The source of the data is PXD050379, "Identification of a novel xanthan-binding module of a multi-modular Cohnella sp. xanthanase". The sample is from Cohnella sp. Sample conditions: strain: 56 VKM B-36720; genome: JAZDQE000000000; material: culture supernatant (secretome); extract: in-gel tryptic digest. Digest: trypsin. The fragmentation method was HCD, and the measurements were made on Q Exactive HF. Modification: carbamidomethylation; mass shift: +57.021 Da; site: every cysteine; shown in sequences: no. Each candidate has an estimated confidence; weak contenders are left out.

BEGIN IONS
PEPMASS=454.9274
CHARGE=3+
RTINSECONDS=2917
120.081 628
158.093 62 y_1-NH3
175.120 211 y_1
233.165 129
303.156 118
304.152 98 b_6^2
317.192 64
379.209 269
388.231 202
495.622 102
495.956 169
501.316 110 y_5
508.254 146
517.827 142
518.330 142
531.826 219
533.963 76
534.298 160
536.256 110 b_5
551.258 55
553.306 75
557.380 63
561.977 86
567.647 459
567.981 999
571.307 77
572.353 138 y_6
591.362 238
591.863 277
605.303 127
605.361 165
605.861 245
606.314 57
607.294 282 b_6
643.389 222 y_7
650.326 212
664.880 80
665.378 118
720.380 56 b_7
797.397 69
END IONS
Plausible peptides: {"HNAVNALAAVAVGR": "probable"}
Modified residues: none
Error: +5.6 ppm
Explained intensity: 18%
Bond coverage: 6 of 13
Protein: UDP-N-acetylmuramoyl-tripeptide--D-alanyl-D-alanine ligase (murF, A0A3D9IRP8)
Location: 293-306